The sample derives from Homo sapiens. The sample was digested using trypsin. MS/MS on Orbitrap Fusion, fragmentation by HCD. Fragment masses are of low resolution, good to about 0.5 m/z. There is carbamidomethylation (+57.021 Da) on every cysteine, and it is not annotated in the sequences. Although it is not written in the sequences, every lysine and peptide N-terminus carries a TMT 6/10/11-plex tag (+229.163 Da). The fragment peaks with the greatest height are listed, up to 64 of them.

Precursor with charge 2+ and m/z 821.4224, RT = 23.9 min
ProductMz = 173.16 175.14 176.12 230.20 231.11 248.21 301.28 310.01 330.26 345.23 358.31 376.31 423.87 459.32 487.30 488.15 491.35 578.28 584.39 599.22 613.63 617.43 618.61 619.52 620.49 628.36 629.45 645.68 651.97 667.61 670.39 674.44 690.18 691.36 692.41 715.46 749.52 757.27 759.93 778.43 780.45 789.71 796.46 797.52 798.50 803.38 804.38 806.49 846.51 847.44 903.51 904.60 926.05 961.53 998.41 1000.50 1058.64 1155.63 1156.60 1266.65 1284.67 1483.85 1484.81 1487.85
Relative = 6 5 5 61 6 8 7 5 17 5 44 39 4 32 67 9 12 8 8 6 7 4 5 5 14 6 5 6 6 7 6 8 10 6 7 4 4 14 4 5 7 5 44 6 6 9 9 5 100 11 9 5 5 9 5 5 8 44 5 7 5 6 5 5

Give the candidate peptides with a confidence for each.
* QEPPDPEEDK [0.99]

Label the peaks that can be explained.
m/z 846.51: y5
m/z 487.30: b2
m/z 796.46: b5
m/z 358.31: b1
m/z 1155.63: y8
m/z 376.31: y1
m/z 459.32: a2
m/z 330.26: a1
m/z 620.49: y3
m/z 491.35: y2
m/z 847.44: y5 isotope
m/z 488.15: b2 isotope
m/z 961.53: y6
m/z 578.28: y8++
m/z 584.39: b3
m/z 1058.64: y7
m/z 797.52: b5 isotope
m/z 1284.67: y9
m/z 778.43: b5-H2O
m/z 1156.60: y8 isotope
m/z 749.52: y4
m/z 423.87: y5++